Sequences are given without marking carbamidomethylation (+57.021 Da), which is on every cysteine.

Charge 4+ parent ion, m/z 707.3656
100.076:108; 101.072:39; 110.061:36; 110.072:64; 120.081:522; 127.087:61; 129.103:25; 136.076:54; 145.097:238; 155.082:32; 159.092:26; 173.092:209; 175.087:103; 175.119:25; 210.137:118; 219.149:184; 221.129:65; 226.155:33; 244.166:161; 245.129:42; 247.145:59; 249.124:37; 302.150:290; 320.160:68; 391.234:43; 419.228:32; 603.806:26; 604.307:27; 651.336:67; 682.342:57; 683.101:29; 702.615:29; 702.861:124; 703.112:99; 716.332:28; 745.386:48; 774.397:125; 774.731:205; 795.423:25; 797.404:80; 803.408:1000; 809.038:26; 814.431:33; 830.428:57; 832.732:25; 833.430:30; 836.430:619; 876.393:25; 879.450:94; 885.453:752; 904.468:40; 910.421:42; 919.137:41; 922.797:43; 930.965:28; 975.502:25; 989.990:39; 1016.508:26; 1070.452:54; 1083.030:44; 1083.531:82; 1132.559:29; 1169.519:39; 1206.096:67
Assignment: ATFVSSVRPESSRLPEGSSGLSSYTPK
Conf.: 0.99
PTMs: none
Elemental formula: C122H196N34O43
Monoisotopic mass: 2825.4196 Da
Intensity explained: 77%
Bonds covered: 13 of 26
Source protein: Taperin (TPRN, Q4KMQ1)
Residues: 637-663
Order taken from the database: V7-R8, P9-S11, S12-R13, L14-E16, G17-G20, S22-T25, P26-K27
Assigned peaks:
100.076:108 <?>; 101.072:39 <?>; 110.061:36 <?>; 110.072:64 <?>; 120.081:522 <immonium F>; 127.087:61 <?>; 129.103:25 <y1-H2O>; 136.076:54 <immonium Y>; 145.097:238 <a2>; 155.082:32 <b2-H2O>; 159.092:26 <?>; 173.092:209 <b2>; 175.087:103 <?>; 175.119:25 <?>; 210.137:118 <?>; 219.149:184 <internal-FV-CO>; 221.129:65 <internal-TF-CO>; 226.155:33 <y2-H2O>; 244.166:161 <y2>; 245.129:42 <?>; 247.145:59 <internal-FV>; 249.124:37 <internal-TF>; 302.150:290 <b3-H2O>; 320.160:68 <b3>; 391.234:43 <a4>; 419.228:32 <b4>; 603.806:26 <?>; 604.307:27 <?>; 651.336:67 <?>; 682.342:57 <y6>; 683.101:29 <?>; 702.615:29 <?>; 702.861:124 <b13++>; 703.112:99 <prec-NH3++++>; 716.332:28 <?>; 745.386:48 <y21+++>; 774.397:125 <y22+++>; 774.731:205 <y22+++ iso1>; 795.423:25 <y7>; 797.404:80 <?>; 803.408:1000 <y23+++>; 809.038:26 <?>; 814.431:33 <?>; 830.428:57 <?>; 832.732:25 <?>; 833.430:30 <y16++>; 836.430:619 <y24+++>; 876.393:25 <?>; 879.450:94 <?>; 885.453:752 <y25+++>; 904.468:40 <?>; 910.421:42 <?>; 919.137:41 <y26+++>; 922.797:43 <?>; 930.965:28 <?>; 975.502:25 <?>; 989.990:39 <y19++>; 1016.508:26 <b20++>; 1070.452:54 <?>; 1083.030:44 <?>; 1083.531:82 <y11>; 1132.559:29 <?>; 1169.519:39 <?>; 1206.096:67 <?>

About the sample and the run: organism=Homo sapiens. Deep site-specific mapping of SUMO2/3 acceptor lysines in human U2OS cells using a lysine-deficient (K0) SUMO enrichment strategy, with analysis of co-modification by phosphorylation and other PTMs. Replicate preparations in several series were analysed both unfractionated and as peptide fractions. Sample details: strain: U2OS; material: cells; method: Q Exactive HF; fraction: F6. The protease here was trypsin. Fragmentation was done with HCD.